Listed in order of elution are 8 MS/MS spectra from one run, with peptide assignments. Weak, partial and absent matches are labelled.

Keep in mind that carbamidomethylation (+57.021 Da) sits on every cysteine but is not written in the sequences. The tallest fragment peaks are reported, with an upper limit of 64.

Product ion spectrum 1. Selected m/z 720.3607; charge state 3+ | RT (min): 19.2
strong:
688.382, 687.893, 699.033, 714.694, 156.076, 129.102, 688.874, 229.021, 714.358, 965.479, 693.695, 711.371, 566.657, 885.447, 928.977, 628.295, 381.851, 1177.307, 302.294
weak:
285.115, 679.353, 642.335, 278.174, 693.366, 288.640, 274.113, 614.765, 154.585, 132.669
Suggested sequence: KTVEM[Oxidation]RDGEVIKESKQEH
Reliability: highly likely, 90%
Formula: C89H151N27O33S; Explained intensity: 38%
Labelled peaks:
156.076 → y1
285.115 → y2
628.295 → y5
642.335 → y11 2+
693.366 → b12-NH3 2+
699.033 → parent-CH4SO 3+
714.358 → parent-H2O 3+
714.694 → parent-NH3 3+
885.447 → y7
928.977 → b16-H2O 2+
965.479 → y16 2+

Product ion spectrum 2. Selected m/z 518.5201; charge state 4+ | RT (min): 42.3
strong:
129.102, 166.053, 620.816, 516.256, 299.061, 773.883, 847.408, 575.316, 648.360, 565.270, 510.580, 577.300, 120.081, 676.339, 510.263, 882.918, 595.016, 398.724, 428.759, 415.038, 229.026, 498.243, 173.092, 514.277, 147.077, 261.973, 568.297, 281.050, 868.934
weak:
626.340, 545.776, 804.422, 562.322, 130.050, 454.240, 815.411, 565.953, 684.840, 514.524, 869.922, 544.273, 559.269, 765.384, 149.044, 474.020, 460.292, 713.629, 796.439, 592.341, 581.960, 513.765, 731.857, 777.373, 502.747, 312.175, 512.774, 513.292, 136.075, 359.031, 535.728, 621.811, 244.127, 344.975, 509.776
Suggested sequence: KFLADQQSEIDGLKGRHE
Reliability: almost certain, 99%
Formula: C89H143N27O30; Explained intensity: 23%
Labelled peaks:
120.081 → F immonium
130.050 → y1-H2O
398.724 → y7 2+
460.292 → b4
498.243 → y4
512.774 → y9 2+
568.297 → y10-H2O 2+
575.316 → b5
577.300 → y10 2+
620.816 → y11 2+
626.340 → y5
676.339 → y12-NH3 2+
684.840 → y12 2+
796.439 → y7

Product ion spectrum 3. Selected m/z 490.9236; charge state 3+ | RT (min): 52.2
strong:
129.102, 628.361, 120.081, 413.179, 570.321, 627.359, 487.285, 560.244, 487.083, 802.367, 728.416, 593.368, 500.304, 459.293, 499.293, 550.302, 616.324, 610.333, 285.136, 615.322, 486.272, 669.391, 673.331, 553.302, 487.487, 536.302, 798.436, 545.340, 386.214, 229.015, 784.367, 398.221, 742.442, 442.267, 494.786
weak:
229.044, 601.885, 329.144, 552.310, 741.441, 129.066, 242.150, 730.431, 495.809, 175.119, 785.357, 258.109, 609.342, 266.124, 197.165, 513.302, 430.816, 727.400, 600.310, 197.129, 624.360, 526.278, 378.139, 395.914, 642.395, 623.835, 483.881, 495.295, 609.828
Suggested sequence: KIAEQVEIFHQE
Reliability: almost certain, 99%
Formula: C66H103N17O21; Explained intensity: 30%
Labelled peaks:
120.081 → F immonium
258.109 → y2-H2O
329.144 → internal AEQ
398.221 → internal IFH
413.179 → y3
442.267 → b4
526.278 → internal IFHQ
552.310 → b5-H2O
553.302 → b5-NH3
560.244 → y4
570.321 → b5
669.391 → b6
673.331 → y5
784.367 → y6-H2O
785.357 → y6-NH3
798.436 → b7
802.367 → y6

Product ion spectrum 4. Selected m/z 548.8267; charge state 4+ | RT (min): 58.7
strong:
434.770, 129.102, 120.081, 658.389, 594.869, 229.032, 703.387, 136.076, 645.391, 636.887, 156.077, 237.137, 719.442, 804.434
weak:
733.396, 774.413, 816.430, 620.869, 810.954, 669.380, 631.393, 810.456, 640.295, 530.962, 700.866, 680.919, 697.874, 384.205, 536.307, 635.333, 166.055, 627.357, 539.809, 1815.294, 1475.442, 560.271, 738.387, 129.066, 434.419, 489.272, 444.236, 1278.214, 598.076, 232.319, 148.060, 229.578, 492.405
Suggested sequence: KRPPVLRAGVNTVTTLVENK
Reliability: highly likely, 90%
Formula: C96H170N30O28; Explained intensity: 25%
Labelled peaks:
129.102 → y1-H2O
489.272 → y4
594.869 → b11 2+
636.887 → b12-NH3 2+
645.391 → b12 2+
703.387 → y6
804.434 → y7

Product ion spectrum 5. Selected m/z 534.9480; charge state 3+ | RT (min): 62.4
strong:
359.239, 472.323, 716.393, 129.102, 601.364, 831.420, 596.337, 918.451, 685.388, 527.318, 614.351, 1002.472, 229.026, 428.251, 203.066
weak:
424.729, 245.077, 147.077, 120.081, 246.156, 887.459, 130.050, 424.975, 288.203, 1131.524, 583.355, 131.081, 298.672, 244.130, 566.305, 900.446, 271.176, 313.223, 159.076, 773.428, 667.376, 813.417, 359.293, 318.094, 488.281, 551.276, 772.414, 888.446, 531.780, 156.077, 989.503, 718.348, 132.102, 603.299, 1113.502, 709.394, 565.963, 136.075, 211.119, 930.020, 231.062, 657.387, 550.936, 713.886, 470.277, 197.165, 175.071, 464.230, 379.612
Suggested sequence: KALDVSASDDEIARL
Reliability: almost certain, 99%
Formula: C67H115N19O26; Explained intensity: 68%
Labelled peaks:
131.081 → internal SA-CO
132.102 → y1
159.076 → internal SA
175.071 → internal SD-CO
203.066 → internal SD
231.062 → internal DD
245.077 → internal DE
271.176 → y2-NH3
288.203 → y2
298.672 → b6-H2O 2+
313.223 → b3
318.094 → internal SDD
359.239 → y3
428.251 → b4
472.323 → y4
527.318 → b5
583.355 → y5-H2O
596.337 → b6-H2O
601.364 → y5
614.351 → b6
667.376 → b7-H2O
685.388 → b7
716.393 → y6
772.414 → b8
813.417 → y7-H2O
831.420 → y7
900.446 → y8-H2O
918.451 → y8
1002.472 → b10
1113.502 → b11-H2O
1131.524 → b11

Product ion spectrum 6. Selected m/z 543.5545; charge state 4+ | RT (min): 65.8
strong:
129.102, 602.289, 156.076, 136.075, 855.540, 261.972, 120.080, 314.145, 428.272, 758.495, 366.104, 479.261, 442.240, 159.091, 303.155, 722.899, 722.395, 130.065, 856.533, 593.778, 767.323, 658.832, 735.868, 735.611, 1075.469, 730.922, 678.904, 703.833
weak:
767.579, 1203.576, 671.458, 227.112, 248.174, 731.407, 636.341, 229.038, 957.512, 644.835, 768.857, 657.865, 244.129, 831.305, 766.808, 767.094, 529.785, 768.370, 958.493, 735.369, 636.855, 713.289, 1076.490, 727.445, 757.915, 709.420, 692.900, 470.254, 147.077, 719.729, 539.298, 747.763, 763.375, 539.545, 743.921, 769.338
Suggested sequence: KEQRLNFGDDIPSALRIAK
Reliability: about even, 60%
Labelled peaks:
120.080 → F immonium
129.102 → y1-H2O
428.272 → y8 2+
539.298 → parent-NH3 4+
539.545 → parent-NH3 4+ 13C
593.778 → b10-NH3 2+
602.289 → b10 2+
658.832 → b11 2+
671.458 → y6
758.495 → y7
855.540 → y8
1203.576 → b10

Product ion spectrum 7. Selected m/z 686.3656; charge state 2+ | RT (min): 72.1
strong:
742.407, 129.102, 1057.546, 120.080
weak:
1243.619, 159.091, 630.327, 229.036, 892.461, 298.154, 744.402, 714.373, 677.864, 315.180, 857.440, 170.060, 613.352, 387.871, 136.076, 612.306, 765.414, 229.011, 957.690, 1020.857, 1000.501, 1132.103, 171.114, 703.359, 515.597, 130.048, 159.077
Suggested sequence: KWSLDPRVELE
Reliability: highly likely, 90%
Formula: C62H98N16O19; Explained intensity: 56%
Labelled peaks:
130.048 → y1-H2O
159.091 → W immonium
298.154 → b2-NH3
315.180 → b2
612.306 → b5-H2O
630.327 → b5
677.864 → parent-NH3 2+
742.407 → y6
857.440 → y7
1057.546 → y9
1243.619 → y10

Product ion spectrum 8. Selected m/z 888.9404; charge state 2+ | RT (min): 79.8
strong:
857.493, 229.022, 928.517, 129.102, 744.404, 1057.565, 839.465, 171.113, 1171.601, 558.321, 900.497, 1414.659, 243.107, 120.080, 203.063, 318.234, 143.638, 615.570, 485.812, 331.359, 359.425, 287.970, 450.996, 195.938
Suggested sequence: KTLSQWIAENQDSLGS
Reliability: highly likely, 90%
Formula: C76H121N21O28; Explained intensity: 50%
Labelled peaks:
171.113 → internal LG
243.107 → internal NQ
558.321 → b5
744.404 → b6
839.465 → b7-H2O
857.493 → b7
928.517 → b8
1057.565 → b9
1171.601 → b10

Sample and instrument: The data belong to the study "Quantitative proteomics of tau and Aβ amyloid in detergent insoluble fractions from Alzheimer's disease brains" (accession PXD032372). The sample under study is from Homo sapiens. Protease: Lys-N. Measured on Orbitrap Eclipse (HCD).